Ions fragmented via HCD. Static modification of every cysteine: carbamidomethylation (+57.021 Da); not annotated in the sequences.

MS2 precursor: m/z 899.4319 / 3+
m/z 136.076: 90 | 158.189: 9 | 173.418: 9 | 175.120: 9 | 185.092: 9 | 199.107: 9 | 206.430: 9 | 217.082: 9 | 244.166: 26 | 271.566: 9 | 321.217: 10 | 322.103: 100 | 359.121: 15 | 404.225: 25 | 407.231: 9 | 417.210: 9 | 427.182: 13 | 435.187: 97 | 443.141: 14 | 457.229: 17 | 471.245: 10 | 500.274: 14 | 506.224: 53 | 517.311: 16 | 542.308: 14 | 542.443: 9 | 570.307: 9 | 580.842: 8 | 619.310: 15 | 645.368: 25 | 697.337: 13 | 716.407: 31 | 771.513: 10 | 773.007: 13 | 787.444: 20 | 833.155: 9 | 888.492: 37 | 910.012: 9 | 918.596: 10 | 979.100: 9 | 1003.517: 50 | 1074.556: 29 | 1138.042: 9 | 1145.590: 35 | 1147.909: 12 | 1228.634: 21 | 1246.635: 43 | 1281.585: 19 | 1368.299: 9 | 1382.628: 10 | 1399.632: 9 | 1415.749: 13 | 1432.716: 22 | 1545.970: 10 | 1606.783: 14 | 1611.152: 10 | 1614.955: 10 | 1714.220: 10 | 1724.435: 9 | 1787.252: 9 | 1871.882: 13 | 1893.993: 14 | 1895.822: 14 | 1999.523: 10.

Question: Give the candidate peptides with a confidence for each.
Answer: (carb)-DYIALNEDLSSWTAADTAAQITQR
Confidence in the match: firm

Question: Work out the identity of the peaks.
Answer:
| m/z | ion |
|---|---|
| 322.103 | b2 |
| 435.187 | b3 |
| 136.076 | imm(Y) |
| 506.224 | b4 |
| 1003.517 | y9 |
| 1246.635 | y12 |
| 888.492 | y8 |
| 1145.590 | y11 |
| 716.407 | y6 |
| 1074.556 | y10 |
| 645.368 | y5 |
| 404.225 | y3 |
| 1432.716 | y13 |
| 1228.634 | y12-18 |
| 787.444 | y7 |
| 517.311 | y4 |
| 359.121 | int NED |
| 619.310 | b5 |
| 1606.783 | y15 |
| 217.082 | int DT |
| 175.120 | y1 |